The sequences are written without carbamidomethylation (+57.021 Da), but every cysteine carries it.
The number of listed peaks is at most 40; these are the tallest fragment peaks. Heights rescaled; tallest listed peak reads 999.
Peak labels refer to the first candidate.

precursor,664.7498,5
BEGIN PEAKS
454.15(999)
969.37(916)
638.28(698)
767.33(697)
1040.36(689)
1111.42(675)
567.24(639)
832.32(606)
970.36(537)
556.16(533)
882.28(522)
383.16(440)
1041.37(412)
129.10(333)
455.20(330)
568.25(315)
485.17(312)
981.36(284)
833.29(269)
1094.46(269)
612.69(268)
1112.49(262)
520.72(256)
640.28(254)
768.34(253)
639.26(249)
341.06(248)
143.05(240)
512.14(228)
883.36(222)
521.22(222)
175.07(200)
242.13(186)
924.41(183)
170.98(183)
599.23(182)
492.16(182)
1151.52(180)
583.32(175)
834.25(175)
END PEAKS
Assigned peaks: y1 +R = 175.07, y3 +HA = 383.16, y4 +A = 454.15, y5 +I = 567.24, y6 +A = 638.28, y7 +E = 767.33, y8 +D = 882.28, y9 +S = 969.37, y9++ = 485.17, y10 +A = 1040.36, y10++ = 520.72, y11 +A = 1111.42, y12++ +L = 612.69, b4 = 492.16, b7 +PEN = 832.32, y11-NH3 = 1094.46, y4 iso1 = 455.20, y5 iso1 = 568.25, y6 iso1 = 639.26, y7 iso1 = 768.34, b7 iso1 = 833.29, y8 iso1 = 883.36, y9 iso1 = 970.36, y10 iso1 = 1041.37, y11 iso1 = 1112.49
Leading candidate: FKSEPENLGPDLEKVELIGLAASDEAIAHAR (strong)
PTMs: none | Calculated mass: 3318.7096 Da | Mass error: +0.9 ppm | Intensity explained: 76% | Backbone bonds with an ion: 13 of 30 | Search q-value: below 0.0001 | Protein: Probable cytosol aminopeptidase (pepA, Q11A96) | Protein positions: 147-177 | Protein's organism: Trichodesmium erythraeum | Order taken from the database: F1-E4, P5-N7, L8-G19, H29-A30

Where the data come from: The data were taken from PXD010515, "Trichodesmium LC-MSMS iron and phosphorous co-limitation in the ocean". Organism: Trichodesmium erythraeum IMS101. Trichodesmium erythraeum IMS101 was grown under replete, iron-limited, phosphorus-limited and Fe/P co-limited conditions. Cell lines had been selected under 380 or 750 ppm CO2 for about 7 years. The study compares label-free proteomes across nutrient and CO2 treatments with three biological replicates each. The sample: strain: IMS101. Digestion protease: trypsin. Spectra were acquired on Orbitrap Fusion. Fragment m/z values are accurate only to about 0.5.